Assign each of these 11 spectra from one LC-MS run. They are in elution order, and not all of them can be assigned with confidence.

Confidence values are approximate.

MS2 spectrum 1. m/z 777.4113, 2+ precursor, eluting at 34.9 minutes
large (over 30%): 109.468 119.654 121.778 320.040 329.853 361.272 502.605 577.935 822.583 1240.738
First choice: [-17.0265]-QSDAVARSPRQTVR
Estimated probability: 0.40
Next best: something unlisted (0.60)
Labelled peaks:
* 1240.738 = y(11)

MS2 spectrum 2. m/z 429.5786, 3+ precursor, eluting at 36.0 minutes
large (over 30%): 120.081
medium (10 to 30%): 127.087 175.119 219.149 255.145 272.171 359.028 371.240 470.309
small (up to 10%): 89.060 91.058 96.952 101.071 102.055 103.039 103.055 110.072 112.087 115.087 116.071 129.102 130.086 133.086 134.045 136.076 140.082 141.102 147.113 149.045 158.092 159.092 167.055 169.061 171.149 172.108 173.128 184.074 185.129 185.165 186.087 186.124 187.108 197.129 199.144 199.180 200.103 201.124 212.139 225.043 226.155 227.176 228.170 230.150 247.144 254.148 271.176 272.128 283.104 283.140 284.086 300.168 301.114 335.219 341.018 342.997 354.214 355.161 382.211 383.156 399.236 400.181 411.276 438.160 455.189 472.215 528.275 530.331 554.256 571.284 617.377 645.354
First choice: VGNPTGYKVVPR
Estimated probability: 0.35
Next best: something unlisted (0.65)
Labelled peaks:
* 112.087 = imm R-NH3
* 129.102 = a(2)
* 136.076 = imm Y
* 158.092 = y(1)-NH3
* 175.119 = y(1)
* 186.124 = y(3)++
* 255.145 = y(2)-NH3
* 272.171 = y(2)
* 354.214 = y(3)-NH3
* 371.240 = y(3)
* 470.309 = y(4)

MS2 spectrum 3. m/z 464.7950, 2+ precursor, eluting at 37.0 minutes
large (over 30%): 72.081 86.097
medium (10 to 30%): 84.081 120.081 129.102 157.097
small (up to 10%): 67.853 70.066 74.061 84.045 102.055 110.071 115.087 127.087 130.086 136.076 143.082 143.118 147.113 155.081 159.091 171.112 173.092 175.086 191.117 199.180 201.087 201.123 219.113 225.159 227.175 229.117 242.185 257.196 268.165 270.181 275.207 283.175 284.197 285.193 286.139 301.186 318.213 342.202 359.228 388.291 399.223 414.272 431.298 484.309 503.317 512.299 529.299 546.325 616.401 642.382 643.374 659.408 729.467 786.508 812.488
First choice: AAGILDKLK
Estimated probability: 0.80
Next best: something unlisted (0.20)
Labelled peaks:
* 84.081 = imm K-NH3
* 86.097 = imm L/I
* 115.087 = a(2)
* 129.102 = y(1)-H2O
* 130.086 = y(1)-NH3
* 143.082 = b(2)
* 147.113 = y(1)
* 242.185 = y(2)-H2O
* 284.197 = int(GIL)
* 342.202 = int(ILD)
* 388.291 = y(3)
* 399.223 = int(GILD)
* 503.317 = y(4)
* 616.401 = y(5)
* 786.508 = y(7)

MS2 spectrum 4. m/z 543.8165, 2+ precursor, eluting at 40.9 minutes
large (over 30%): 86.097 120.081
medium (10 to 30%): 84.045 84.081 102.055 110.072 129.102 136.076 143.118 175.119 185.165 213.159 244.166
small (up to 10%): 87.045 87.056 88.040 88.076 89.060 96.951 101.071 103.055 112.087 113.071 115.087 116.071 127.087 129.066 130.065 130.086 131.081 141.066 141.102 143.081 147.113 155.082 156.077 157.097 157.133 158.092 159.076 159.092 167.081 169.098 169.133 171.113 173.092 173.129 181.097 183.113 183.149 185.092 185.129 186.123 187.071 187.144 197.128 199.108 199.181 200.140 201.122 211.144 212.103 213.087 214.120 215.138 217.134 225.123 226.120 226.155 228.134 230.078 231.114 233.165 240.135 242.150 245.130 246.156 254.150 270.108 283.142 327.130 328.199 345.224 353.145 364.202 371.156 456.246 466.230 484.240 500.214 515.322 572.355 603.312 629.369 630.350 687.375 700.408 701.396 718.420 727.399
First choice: LVFPDGTIPK
Estimated probability: 0.55
Next best: something unlisted (0.45)
Labelled peaks:
* 84.081 = imm K-NH3
* 86.097 = imm L/I
* 88.040 = imm D
* 120.081 = imm F
* 129.102 = y(1)-H2O
* 130.086 = y(1)-NH3
* 131.081 = int(GT-CO)
* 141.066 = int(GT-H2O)
* 147.113 = y(1)
* 159.076 = int(GT)
* 183.149 = int(IP-CO)
* 185.092 = int(PD-CO)
* 185.165 = a(2)
* 187.144 = int(TI-CO)
* 197.128 = int(TI-H2O)
* 211.144 = int(IP)
* 213.087 = int(PD)
* 213.159 = b(2)
* 215.138 = int(TI)
* 217.134 = int(FP-CO)
* 226.155 = y(2)-H2O
* 244.166 = y(2)
* 245.130 = int(FP)
* 270.108 = int(PDG)
* 364.202 = y(7)++
* 371.156 = int(PDGT)
* 484.240 = int(PDGTI)
* 515.322 = y(5)
* 630.350 = y(6)
* 727.399 = y(7)

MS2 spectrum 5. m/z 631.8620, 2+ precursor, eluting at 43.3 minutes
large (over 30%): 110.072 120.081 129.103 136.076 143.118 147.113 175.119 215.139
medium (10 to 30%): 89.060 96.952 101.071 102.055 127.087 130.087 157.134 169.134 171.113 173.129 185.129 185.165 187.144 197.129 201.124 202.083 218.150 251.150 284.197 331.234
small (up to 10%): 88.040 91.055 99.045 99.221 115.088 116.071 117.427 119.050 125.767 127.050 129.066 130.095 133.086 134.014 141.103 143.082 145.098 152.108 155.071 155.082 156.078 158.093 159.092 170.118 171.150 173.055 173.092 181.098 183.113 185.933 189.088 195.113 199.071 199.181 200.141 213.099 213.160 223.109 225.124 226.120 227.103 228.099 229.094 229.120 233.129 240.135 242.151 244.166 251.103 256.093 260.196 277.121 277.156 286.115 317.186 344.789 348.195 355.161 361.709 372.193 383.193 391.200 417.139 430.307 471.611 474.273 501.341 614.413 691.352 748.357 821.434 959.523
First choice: GISNNYIAVLAK
Estimated probability: 0.90
Formula: C57H95N15O17
Backbone bonds with an ion: 7 of 11
Order not shown by the fragments: G1-I2, S3-N4, N5-I7
Labelled peaks:
* 129.103 = y(1)-H2O
* 130.087 = y(1)-NH3
* 136.076 = imm Y
* 143.118 = a(2)
* 147.113 = y(1)
* 171.113 = b(2)
* 200.141 = y(2)-H2O
* 201.124 = y(2)-NH3
* 218.150 = y(2)
* 240.135 = b(3)-H2O
* 284.197 = int(IAV)
* 331.234 = y(3)
* 348.195 = int(YIA)
* 355.161 = b(4)-NH3
* 372.193 = b(4)
* 391.200 = int(NYI)
* 430.307 = y(4)
* 501.341 = y(5)

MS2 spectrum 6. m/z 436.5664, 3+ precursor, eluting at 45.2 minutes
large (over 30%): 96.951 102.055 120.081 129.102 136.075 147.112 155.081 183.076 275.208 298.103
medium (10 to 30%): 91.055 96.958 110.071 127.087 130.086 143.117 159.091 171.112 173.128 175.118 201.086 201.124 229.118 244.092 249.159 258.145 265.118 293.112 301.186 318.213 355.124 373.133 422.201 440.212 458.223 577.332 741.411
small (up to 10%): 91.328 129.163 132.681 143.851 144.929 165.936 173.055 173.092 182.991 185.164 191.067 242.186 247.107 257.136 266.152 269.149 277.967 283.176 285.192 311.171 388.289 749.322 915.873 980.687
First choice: not identified

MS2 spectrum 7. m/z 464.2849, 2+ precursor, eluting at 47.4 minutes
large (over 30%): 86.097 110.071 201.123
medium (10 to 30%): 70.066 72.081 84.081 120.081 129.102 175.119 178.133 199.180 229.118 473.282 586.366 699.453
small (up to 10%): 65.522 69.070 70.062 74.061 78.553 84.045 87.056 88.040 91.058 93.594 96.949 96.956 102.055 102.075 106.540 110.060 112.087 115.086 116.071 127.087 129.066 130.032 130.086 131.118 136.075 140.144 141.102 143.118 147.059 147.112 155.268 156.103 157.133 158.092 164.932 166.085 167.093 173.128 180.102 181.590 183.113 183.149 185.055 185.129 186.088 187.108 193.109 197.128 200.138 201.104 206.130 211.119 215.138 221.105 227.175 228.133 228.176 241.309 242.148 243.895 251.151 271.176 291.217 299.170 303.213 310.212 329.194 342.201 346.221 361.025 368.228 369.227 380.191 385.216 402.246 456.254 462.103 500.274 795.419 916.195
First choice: DLLLANLR
Estimated probability: 0.65
Next best: something unlisted (0.35)
Labelled peaks:
* 86.097 = imm L/I
* 87.056 = imm N
* 88.040 = a(1)
* 112.087 = imm R-NH3
* 157.133 = int(LA-CO)
* 158.092 = y(1)-NH3
* 175.119 = y(1)
* 185.129 = int(LA)
* 186.088 = int(AN)
* 199.180 = int(LL-CO)
* 200.138 = int(NL-CO)
* 201.123 = a(2)
* 227.175 = int(LL)
* 228.133 = int(NL)
* 229.118 = b(2)
* 271.176 = y(2)-NH3
* 299.170 = int(LAN)
* 342.201 = b(3)
* 385.216 = y(3)-NH3
* 402.246 = y(3)
* 456.254 = y(4)-NH3
* 473.282 = y(4)
* 586.366 = y(5)
* 699.453 = y(6)

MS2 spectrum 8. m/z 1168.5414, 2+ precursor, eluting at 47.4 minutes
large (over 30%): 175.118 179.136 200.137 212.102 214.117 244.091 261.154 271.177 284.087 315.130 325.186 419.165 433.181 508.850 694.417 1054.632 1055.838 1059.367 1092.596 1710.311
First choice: unidentified

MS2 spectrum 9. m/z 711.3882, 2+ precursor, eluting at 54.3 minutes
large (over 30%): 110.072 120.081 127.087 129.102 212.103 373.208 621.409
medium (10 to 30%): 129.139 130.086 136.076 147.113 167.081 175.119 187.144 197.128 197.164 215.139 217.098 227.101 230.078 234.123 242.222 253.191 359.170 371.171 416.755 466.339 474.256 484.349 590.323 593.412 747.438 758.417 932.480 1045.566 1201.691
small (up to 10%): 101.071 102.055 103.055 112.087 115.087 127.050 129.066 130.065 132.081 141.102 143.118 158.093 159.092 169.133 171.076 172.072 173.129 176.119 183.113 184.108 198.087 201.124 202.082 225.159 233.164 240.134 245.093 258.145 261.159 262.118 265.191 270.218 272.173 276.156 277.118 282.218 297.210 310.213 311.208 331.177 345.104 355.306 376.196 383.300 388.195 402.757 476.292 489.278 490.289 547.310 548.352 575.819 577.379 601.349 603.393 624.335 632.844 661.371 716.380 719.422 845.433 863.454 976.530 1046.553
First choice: FLEERKEITEK
Estimated probability: 0.70
Next best: something unlisted (0.30)
Labelled peaks:
* 102.055 = imm E
* 112.087 = imm R-NH3
* 120.081 = imm F
* 129.102 = y(1)-H2O
* 130.086 = y(1)-NH3
* 147.113 = y(1)
* 233.164 = a(2)
* 258.145 = y(2)-H2O
* 261.159 = b(2)
* 276.156 = y(2)
* 490.289 = y(4)
* 747.438 = y(6)
* 932.480 = b(7)
* 1045.566 = b(8)

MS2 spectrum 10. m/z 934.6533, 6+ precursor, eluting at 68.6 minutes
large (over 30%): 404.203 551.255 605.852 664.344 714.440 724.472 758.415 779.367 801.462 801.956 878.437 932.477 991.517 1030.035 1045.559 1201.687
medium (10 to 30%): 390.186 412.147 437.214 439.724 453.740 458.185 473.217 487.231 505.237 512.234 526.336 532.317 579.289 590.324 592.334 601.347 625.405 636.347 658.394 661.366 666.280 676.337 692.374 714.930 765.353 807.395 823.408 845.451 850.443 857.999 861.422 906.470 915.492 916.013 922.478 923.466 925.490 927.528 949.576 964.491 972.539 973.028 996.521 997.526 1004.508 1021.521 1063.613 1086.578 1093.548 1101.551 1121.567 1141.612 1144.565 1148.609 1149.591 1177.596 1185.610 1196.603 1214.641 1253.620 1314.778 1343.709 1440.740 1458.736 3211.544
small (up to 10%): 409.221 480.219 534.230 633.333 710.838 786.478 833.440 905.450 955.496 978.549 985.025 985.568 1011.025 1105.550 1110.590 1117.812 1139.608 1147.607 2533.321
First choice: no reliable match

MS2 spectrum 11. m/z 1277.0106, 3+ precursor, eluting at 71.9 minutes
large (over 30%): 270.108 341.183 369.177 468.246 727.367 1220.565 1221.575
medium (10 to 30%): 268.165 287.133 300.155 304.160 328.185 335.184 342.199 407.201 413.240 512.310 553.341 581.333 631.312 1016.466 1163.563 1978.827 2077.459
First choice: no reliable match

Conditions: Proteins were proteolysed with trypsin. Method used for fragmentation: HCD.